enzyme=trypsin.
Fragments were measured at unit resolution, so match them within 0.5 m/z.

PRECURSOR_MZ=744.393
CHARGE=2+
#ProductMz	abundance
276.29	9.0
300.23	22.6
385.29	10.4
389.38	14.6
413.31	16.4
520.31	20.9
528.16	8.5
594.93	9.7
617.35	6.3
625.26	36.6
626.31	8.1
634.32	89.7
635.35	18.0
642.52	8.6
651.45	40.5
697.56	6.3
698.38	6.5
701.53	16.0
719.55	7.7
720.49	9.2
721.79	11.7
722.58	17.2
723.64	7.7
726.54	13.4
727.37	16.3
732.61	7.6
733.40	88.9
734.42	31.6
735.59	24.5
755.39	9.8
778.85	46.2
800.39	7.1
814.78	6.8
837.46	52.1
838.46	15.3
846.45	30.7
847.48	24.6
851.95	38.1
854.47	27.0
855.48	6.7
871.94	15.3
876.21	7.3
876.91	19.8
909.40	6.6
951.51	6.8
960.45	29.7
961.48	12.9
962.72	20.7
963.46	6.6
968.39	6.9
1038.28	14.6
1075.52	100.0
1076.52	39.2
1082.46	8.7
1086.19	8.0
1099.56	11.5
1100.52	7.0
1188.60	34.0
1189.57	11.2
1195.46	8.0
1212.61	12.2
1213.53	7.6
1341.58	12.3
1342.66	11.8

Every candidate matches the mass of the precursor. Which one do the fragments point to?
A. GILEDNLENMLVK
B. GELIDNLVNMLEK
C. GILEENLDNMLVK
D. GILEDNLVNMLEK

The answer is B.

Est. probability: 0.99
Assigned peaks: 276.29 -> y2+, 300.23 -> b3+, 385.29 -> a4+, 389.38 -> y3+, 413.31 -> b4+, 520.31 -> y4+, 528.16 -> b5+, 594.93 -> y10++, 617.35 -> y5-NH3+, 625.26 -> b6-NH3+, 626.31 -> b6-NH3+ isotope, 634.32 -> y5+, 635.35 -> y5+ isotope, 651.45 -> y11++, 727.37 -> a7+, 733.40 -> y6+, 734.42 -> y6+ isotope, 755.39 -> b7+, 837.46 -> b8-NH3+, 838.46 -> b8-NH3+ isotope, 846.45 -> y7+, 854.47 -> b8+, 855.48 -> b8+ isotope, 951.51 -> b9-NH3+, 960.45 -> y8+, 961.48 -> y8+ isotope, 968.39 -> b9+, 1075.52 -> y9+, 1076.52 -> y9+ isotope, 1082.46 -> b10-NH3+, 1099.56 -> b10+, 1100.52 -> b10+ isotope, 1188.60 -> y10+, 1189.57 -> y10+ isotope, 1212.61 -> b11+, 1213.53 -> b11+ isotope, 1341.58 -> b12+, 1342.66 -> b12+ isotope